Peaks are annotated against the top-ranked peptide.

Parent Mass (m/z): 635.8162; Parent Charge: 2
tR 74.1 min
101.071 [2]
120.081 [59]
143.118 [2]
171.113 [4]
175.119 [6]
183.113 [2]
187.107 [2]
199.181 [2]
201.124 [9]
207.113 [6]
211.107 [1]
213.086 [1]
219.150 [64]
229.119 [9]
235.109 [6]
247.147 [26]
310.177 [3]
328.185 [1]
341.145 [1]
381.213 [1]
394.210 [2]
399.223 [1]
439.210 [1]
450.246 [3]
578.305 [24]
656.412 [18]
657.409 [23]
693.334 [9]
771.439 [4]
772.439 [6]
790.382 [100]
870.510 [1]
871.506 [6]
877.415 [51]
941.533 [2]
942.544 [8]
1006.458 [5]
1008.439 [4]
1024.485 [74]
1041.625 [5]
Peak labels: 175.12: y1 | 450.25: y3 | 790.38: y6 | 877.42: y7 | 439.21: y7^2 | 1024.49: y8 | 247.15: b2 | 394.21: b3 | 578.31: b5 | 693.33: b6 | 1006.46: y8-18 | 219.15: a2 | 207.11: internal-FS-28 | 213.09: internal-PD | 235.11: internal-FS | 341.15: internal-PDQ | 101.07: immonium Q | 120.08: immonium F
Peptide matches: {"FVFSPDQFQR": "99%"}
Molecular formula: C60H83N15O16
Precursor error: +2.9 ppm
Intensity explained: 79%
Bonds covered: 7 of 9
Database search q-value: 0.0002
Protein's organism: Homo sapiens

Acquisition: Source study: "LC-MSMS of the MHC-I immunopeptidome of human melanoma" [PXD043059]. This sample is of Homo sapiens origin. The study maps the MHC class I immunopeptidome of human melanoma to identify tumor antigens for immunotherapy. HLA class I-bound peptides were immunopurified and sequenced by LC-MS/MS, and the peptides were identified against sample-specific databases built from RNA-sequencing. The deposited runs come from several melanoma samples (cell lines or tumor tissues), each injected once or twice, with no treatment groups. The workflow contained no protease digestion step. The measurements were made on orbitrap.